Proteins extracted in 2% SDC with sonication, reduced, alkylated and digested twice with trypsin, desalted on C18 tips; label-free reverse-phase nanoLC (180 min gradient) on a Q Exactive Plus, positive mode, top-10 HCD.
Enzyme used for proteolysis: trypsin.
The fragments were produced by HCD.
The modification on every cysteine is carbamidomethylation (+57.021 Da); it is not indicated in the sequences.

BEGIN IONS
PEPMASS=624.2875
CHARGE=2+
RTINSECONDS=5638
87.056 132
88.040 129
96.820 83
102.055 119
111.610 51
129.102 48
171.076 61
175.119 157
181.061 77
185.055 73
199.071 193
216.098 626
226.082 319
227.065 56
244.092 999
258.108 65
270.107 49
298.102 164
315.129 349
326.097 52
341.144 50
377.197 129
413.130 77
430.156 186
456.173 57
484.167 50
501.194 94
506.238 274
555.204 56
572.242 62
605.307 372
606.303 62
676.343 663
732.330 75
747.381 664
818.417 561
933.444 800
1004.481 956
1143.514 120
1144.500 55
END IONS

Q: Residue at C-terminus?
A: Arginine, i.e. R.

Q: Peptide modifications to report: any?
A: Nope.

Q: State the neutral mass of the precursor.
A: A neutral mass of 1246.560 Da follows from (m/z − 1.00728) × 2.

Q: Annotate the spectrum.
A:
| m/z | ion |
|---|---|
| 175.119 | y1 +R |
| 377.197 | y3 +AM |
| 506.238 | y4 +E |
| 605.307 | y5 +V |
| 676.343 | y6 +A |
| 747.381 | y7 +A |
| 818.417 | y8 +A |
| 933.444 | y9 +D |
| 1004.481 | y10 +A |
| 244.092 | b2 +NE |
| 315.129 | b3 +A |
| 430.156 | b4 +D |
| 501.194 | b5 +A |
| 226.082 | b2-H2O |
| 227.065 | b2-NH3 |
| 298.102 | b3-NH3 |
| 413.130 | b4-NH3 |
| 484.167 | b5-NH3 |
| 555.204 | b6-NH3 |
| 87.056 | a1 |
| 216.098 | a2 |
| 258.108 | int(ADA) |
| 88.040 | imm. D |
| 102.055 | imm. E |

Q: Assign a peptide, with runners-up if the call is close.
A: NEADAAAVEAMR (confidence 0.99)

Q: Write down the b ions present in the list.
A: b2, b3, b4 and b5.

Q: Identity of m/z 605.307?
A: The peak at m/z 605.307 is the ion y5, which here means the last 5 residues (VEAMR), charge 1+.

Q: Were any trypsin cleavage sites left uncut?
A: It has none.

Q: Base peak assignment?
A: m/z 244.092: b2, the first 2 residues (NE), charge 1+.